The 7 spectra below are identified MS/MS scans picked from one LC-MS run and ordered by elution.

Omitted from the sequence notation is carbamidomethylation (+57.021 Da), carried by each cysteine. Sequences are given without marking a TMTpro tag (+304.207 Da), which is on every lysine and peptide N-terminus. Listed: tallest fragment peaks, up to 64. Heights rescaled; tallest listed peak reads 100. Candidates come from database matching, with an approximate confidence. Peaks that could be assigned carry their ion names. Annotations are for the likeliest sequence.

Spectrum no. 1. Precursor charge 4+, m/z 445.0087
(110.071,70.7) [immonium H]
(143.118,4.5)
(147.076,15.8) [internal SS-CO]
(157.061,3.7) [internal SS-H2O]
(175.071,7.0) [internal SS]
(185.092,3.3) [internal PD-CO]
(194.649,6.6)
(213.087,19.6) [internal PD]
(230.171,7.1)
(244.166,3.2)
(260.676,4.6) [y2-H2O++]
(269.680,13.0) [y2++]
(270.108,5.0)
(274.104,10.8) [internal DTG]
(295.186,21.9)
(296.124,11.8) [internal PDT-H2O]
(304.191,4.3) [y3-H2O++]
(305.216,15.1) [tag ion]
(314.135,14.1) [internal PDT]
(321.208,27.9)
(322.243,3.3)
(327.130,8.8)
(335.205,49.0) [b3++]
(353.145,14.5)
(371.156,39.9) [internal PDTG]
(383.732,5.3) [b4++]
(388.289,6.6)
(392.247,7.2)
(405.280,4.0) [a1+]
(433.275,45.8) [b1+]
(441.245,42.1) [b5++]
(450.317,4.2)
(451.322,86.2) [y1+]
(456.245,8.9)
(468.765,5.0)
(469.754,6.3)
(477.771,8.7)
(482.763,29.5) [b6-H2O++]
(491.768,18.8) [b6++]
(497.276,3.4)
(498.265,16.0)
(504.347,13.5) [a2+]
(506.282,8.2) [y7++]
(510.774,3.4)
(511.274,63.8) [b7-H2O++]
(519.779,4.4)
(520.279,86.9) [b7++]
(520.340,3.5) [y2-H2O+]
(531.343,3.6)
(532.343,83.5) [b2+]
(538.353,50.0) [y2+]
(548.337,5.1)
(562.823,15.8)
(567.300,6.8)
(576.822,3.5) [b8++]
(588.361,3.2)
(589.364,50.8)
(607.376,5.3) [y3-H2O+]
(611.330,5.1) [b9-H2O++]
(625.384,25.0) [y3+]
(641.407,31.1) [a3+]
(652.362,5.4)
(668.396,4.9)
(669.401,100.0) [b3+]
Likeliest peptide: QVHPDTGISSK [0.99]
Monoisotopic mass: 1776.0027 Da
Error: +1.7 ppm

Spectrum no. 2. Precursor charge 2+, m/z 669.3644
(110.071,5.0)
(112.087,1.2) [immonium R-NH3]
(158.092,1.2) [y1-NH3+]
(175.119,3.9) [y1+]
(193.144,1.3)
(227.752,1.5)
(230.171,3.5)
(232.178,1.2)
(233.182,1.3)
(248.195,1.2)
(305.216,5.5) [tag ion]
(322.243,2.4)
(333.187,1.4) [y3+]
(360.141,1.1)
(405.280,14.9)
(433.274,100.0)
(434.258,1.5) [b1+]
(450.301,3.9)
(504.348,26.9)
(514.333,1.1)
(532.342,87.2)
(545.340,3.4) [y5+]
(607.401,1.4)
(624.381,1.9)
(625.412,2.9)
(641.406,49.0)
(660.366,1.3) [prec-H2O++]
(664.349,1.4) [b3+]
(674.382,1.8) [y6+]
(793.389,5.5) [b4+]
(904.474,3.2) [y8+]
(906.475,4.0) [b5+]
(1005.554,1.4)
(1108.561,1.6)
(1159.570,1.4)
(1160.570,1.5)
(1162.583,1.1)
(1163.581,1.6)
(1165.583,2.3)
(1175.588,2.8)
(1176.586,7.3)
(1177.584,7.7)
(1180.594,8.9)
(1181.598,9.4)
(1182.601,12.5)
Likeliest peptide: ETEELVASR [0.90]
Monoisotopic mass: 1336.7159 Da
Error: -1.2 ppm
Protein match: Guanine nucleotide exchange protein SMCR8 (SMCR8, Q8TEV9)

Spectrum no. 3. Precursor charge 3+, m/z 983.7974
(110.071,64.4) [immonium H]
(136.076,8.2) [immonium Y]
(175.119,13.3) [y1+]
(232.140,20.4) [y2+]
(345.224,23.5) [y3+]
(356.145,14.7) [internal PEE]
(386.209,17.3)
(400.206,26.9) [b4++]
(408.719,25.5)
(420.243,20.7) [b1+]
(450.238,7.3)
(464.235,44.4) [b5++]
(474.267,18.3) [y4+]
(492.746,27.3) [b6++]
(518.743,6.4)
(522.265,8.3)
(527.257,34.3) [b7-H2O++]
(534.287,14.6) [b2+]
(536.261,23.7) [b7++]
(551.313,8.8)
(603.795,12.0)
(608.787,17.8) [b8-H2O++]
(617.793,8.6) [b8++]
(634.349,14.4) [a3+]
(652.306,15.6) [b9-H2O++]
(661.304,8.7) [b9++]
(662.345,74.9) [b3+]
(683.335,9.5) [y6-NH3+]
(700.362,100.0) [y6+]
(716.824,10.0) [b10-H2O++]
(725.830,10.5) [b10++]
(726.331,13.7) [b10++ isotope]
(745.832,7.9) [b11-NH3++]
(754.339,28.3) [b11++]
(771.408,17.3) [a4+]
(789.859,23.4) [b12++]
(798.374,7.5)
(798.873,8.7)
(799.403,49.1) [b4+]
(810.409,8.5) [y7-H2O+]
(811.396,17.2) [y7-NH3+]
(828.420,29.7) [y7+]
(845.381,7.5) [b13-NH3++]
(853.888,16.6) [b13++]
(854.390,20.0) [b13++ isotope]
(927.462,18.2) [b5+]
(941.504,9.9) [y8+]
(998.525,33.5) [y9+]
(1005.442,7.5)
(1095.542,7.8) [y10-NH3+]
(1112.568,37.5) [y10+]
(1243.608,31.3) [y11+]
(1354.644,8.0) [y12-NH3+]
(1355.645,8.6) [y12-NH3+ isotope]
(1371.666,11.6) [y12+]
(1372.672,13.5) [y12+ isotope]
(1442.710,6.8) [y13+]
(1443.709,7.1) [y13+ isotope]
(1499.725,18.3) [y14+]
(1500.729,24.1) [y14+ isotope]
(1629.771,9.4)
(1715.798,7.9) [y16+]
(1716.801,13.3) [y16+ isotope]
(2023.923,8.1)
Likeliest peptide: DNQHQGSYSEGAQMNGIQPEEIGR [0.99]
Monoisotopic mass: 2948.3644 Da
Error: +2.0 ppm
Protein match: General vesicular transport factor p115 (USO1, O60763)

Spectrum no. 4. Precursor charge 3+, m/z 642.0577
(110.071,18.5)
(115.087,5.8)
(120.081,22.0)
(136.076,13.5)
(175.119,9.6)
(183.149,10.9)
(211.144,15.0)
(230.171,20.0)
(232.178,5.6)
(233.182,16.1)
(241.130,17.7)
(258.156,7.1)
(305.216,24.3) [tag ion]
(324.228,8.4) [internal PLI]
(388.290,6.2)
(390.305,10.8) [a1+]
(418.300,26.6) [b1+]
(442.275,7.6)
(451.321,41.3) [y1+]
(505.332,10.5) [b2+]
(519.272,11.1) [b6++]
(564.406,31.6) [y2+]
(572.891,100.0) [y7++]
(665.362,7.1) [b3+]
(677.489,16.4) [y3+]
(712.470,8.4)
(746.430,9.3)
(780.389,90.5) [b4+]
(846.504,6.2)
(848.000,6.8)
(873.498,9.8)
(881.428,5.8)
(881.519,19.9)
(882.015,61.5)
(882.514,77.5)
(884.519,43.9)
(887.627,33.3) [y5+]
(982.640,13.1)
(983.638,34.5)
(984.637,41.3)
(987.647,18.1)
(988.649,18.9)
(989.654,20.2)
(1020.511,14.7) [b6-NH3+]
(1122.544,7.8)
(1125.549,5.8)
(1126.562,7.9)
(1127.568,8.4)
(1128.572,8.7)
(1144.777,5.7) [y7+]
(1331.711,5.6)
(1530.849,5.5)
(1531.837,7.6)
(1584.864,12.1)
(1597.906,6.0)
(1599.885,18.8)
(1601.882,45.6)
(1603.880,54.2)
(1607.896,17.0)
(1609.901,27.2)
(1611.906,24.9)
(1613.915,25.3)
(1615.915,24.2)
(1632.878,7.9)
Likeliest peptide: LSCDTRPLILK [0.99]
Monoisotopic mass: 1923.1472 Da
Error: +2.1 ppm
Protein match: Focadhesin (FOCAD, Q5VW36)

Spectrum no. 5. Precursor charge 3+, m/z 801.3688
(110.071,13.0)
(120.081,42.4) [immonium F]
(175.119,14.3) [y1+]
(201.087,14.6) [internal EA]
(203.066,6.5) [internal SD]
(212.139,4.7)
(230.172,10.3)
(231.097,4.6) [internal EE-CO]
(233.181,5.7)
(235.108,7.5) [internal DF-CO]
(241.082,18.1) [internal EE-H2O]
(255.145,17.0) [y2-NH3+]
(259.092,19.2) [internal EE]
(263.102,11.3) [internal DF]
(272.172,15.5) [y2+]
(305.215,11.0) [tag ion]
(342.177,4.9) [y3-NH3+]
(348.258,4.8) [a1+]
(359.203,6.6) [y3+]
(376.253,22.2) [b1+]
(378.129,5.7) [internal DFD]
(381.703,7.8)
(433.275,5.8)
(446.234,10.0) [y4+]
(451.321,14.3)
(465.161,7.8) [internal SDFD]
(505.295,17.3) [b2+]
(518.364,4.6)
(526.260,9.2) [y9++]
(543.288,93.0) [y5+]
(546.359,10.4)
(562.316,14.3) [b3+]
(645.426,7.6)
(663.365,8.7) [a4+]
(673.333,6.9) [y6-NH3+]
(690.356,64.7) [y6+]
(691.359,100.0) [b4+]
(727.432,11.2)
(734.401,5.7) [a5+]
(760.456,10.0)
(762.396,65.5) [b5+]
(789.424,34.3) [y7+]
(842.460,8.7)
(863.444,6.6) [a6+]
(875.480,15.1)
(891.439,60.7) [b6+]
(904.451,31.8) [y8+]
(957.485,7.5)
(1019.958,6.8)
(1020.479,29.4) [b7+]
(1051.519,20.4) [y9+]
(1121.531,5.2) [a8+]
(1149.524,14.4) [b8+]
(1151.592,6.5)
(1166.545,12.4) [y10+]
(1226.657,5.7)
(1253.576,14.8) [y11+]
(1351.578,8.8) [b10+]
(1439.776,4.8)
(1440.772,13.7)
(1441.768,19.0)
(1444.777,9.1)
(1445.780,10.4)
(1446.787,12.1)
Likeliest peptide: AEGEAEEESDFDVFPSSPR [0.99]
Monoisotopic mass: 2401.0882 Da
Error: -1.5 ppm
Protein match: Hsp90 co-chaperone Cdc37-like 1 (CDC37L1, Q7L3B6)

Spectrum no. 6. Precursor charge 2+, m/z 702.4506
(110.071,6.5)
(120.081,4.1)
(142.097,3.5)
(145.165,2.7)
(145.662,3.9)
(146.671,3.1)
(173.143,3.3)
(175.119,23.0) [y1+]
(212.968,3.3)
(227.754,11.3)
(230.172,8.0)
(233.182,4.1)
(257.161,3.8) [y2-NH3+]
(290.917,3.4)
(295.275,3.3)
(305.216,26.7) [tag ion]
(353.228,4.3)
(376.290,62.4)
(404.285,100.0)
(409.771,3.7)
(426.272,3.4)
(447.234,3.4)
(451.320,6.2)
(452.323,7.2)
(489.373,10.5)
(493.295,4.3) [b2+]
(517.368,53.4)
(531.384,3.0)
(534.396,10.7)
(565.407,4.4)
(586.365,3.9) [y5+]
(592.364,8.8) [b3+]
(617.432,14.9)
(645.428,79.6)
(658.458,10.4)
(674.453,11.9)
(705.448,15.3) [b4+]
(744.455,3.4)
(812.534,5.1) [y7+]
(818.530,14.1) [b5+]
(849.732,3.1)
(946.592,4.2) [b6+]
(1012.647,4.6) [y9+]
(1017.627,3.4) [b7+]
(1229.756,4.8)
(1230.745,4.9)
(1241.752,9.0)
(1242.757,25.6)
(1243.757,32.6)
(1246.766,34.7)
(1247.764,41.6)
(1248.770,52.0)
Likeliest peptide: STVILQALVR [0.90]
Monoisotopic mass: 1402.8832 Da
Error: +2.4 ppm
Protein match: Abnormal spindle-like microcephaly-associated protein (ASPM, Q8IZT6)

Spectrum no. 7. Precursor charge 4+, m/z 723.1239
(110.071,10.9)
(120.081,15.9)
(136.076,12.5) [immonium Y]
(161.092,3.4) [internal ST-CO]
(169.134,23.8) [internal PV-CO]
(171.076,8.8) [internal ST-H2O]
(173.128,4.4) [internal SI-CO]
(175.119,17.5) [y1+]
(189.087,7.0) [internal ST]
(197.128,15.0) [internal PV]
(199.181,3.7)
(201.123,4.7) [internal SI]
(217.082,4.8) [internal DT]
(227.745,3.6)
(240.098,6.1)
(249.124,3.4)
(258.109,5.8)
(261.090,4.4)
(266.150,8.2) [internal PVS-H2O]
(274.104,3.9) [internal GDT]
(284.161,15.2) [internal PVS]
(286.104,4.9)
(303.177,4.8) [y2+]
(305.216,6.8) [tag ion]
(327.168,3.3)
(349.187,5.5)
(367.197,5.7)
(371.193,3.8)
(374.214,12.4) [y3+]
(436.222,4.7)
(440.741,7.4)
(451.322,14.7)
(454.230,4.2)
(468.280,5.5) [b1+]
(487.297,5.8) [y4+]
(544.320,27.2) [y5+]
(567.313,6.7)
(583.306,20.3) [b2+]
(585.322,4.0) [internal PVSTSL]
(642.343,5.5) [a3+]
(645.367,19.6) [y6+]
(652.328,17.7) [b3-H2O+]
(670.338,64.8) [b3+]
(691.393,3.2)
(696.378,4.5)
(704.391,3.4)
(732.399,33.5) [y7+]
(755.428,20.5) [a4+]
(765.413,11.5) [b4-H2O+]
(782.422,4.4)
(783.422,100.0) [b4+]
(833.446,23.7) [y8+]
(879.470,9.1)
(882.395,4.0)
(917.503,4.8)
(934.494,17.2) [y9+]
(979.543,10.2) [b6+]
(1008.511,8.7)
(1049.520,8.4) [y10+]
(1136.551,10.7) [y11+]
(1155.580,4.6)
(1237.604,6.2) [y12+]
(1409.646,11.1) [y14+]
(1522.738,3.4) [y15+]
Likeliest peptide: YDSIPVSTSLLGDTSDTTSTGLAQR [0.99]
Monoisotopic mass: 2888.4576 Da
Error: +3.1 ppm
Protein match: Proteasome assembly chaperone 4 (PSMG4, Q5JS54)

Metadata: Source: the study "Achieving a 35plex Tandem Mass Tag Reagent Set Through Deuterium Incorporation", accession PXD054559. Organism(s): Homo sapiens. Recorded for this sample: material: cells. Protease: trypsin. Which fragmentation method? HCD.